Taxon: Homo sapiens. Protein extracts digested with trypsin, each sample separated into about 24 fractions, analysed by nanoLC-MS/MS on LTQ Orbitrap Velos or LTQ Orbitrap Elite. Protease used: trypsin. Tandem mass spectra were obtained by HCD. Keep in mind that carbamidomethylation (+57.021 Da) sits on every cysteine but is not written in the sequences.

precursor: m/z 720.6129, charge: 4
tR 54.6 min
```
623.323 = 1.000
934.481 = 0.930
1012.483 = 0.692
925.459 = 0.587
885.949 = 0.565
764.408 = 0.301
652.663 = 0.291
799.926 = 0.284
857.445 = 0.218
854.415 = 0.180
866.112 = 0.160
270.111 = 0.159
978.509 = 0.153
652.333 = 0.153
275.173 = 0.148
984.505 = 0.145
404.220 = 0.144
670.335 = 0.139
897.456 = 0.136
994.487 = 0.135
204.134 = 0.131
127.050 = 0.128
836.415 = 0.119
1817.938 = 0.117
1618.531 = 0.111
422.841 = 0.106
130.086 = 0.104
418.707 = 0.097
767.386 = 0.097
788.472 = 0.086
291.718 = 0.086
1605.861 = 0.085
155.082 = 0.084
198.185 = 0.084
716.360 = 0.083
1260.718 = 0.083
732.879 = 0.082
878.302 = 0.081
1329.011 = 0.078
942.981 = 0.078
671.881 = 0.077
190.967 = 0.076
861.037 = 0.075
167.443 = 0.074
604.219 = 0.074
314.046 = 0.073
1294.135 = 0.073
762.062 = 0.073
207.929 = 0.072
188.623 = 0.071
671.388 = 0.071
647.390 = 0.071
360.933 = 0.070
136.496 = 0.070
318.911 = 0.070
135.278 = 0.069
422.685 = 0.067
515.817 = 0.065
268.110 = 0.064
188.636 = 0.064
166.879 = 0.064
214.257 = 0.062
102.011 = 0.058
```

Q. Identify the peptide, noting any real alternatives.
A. [+42.0106]-GWLRDPSASPGDAGEQAIRQILDEAGK [confident, 99%]

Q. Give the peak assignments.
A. y1-NH3 130.086, int PG 155.082, y2 204.134, b2-H2O 268.110, int PGD 270.111, y3 275.173, y4 404.220, b7-H2O^2+ 418.707, y18^3+ 623.323, y19^3+ 652.333, y19^3+ iso1 652.663, b5 670.335, y12^2+ 671.388, parent-NH3^4+ 716.360, y14^2+ 764.408, b6 767.386, y15^2+ 799.926, b7-H2O 836.415, b7 854.415, y16^2+ 857.445, y17^2+ 885.949, a8 897.456, b8 925.459, y18^2+ 934.481, b9-H2O 994.487, b9 1012.483, b24-H2O^2+ 1294.135

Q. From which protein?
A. Vinculin (VCL, P18206), residues 282 to 308.

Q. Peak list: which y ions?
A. y2, y3, y4, y12, y14, y15, y16, y17, y18 and y19.